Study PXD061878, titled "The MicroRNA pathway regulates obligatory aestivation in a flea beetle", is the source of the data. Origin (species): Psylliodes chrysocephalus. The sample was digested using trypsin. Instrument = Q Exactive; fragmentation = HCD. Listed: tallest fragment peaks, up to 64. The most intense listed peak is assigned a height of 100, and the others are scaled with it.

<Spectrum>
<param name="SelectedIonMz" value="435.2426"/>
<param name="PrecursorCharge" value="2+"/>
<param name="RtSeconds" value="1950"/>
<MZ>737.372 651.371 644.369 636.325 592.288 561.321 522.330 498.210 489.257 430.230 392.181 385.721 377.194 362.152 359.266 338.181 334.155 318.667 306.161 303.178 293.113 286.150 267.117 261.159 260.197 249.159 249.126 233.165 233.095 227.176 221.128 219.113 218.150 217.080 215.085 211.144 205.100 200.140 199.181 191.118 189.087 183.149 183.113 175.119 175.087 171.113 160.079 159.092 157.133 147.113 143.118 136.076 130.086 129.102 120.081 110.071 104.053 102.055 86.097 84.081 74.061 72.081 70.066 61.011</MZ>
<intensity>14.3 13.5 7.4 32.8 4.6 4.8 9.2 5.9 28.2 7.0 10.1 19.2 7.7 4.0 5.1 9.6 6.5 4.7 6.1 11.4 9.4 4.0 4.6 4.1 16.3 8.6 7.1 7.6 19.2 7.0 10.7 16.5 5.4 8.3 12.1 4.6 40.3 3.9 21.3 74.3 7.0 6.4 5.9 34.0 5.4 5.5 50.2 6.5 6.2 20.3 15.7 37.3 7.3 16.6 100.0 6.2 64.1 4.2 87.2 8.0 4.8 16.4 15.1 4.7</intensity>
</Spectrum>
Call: AFEYVIK
Match confidence: high
Molecular formula: C43H64N8O11
Calculated mass: 868.4695 Da
Intensity explained: 43%
Bond coverage: 5 of 6
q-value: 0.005
Neutral mass: 868.471 Da
Termini: one end was not made by the enzyme
Fragment ions:
imm. V: 72.081
imm. K-NH3: 84.081
imm. L/I: 86.097
imm. E: 102.055
imm. F: 120.081
y1-H2O: 129.102
y1-NH3: 130.086
imm. Y: 136.076
y1: 147.113
a2: 191.118
b2: 219.113
y2: 260.197
y3: 359.266
int. EYV: 392.181
y4: 522.330
y5: 651.371